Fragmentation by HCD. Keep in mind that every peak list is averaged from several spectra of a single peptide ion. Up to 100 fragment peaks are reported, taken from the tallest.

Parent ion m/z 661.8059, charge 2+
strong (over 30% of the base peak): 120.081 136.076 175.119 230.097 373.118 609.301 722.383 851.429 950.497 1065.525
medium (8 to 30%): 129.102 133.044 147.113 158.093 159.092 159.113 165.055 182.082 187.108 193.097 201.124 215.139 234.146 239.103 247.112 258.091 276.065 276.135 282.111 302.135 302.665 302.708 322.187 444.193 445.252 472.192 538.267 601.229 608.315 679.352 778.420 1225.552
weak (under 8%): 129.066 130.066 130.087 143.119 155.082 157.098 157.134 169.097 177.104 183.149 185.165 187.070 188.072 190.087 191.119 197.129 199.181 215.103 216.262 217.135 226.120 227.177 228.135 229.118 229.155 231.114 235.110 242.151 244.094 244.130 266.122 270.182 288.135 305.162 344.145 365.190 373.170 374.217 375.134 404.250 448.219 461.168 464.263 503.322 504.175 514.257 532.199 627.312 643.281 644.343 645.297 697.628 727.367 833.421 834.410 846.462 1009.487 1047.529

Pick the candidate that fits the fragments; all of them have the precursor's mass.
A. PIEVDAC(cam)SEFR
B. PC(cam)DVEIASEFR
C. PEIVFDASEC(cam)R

B - PC(cam)DVEIASEFR. Matched b and y fragment ions: 4 for A, 13 for B and 2 for C.

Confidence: 99%
Fragment assignments:
y1 +R 175.119
y2 +F 322.187
y4 +SE 538.267
y5 +A 609.301
y6 +I 722.383
y7 +E 851.429
y8 +V 950.497
y9 +D 1065.525
y10 +C(cam) 1225.552
b2 +PC(cam) 258.091
b3 +D 373.118
b4 +V 472.192
b5 +E 601.229
y1-NH3 158.093
y7-H2O 833.421
y7-NH3 834.410
a2 230.097
a4 444.193
int. DV-CO 187.108
int. VE-CO 201.124
int. DV 215.103
int. VE 229.118
int. C(cam)D 276.065
int. DVE 344.145
int. C(cam)DV 375.134
int. C(cam)DVE 504.175
imm F 120.081
imm C(cam) 133.044